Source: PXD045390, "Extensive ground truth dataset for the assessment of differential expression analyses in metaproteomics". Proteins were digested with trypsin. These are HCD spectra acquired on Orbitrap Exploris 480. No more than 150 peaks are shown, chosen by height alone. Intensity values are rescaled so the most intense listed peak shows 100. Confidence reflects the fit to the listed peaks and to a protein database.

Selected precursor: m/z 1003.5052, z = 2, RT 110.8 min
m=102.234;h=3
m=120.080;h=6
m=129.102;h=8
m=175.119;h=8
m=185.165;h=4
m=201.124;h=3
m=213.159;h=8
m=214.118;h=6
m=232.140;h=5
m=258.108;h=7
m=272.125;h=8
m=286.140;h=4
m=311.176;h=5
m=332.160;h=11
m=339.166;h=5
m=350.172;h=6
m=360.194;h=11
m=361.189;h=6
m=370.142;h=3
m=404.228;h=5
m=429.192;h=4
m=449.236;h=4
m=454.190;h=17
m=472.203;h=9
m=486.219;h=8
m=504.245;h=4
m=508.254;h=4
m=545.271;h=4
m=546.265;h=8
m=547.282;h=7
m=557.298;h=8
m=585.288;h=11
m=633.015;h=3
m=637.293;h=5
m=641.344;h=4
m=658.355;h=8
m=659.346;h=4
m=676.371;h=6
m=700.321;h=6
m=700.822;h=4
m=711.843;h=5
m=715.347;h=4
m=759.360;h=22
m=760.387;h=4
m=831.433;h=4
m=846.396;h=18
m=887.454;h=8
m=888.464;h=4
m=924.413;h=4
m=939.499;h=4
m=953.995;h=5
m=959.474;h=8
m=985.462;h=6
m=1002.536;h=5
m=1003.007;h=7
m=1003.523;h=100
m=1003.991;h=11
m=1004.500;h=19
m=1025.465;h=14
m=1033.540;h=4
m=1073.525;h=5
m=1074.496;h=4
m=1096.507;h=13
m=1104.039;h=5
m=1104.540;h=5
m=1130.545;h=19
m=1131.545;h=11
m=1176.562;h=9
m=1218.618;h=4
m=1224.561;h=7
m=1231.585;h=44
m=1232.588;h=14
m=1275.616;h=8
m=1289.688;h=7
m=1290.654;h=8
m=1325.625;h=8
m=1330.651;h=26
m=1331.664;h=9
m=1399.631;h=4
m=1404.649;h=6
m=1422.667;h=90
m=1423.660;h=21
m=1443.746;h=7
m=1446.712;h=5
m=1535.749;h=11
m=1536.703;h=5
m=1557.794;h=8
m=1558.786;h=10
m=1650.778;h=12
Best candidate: TTFVNLVTGNLSPDSGEVR (confidence 90%)
Mods: none; Explained intensity: 32%; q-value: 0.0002; Order not shown by the fragments: T1-F3, P13-D14, S15-V18
Matched peaks:
- 1231.585: y12
- 1330.651: y13
- 759.360: y7
- 1130.545: y11
- 846.396: y8
- 1232.588: y12 isotope
- 332.160: b3-H2O
- 1131.545: y11 isotope
- 1558.786: y15 isotope
- 1331.664: y13 isotope
- 959.474: y9
- 1557.794: y15
- 658.355: b6-H2O
- 546.265: b5-NH3
- 175.119: y1
- 1443.746: y14
- 547.282: y5
- 350.172: b3
- 361.189: int(FVN)
- 676.371: b6
- 120.080: Imm-F
- 1073.525: y10
- 659.346: b6-NH3
- 449.236: b4
- 286.140: int(GEV)
- 545.271: b5-H2O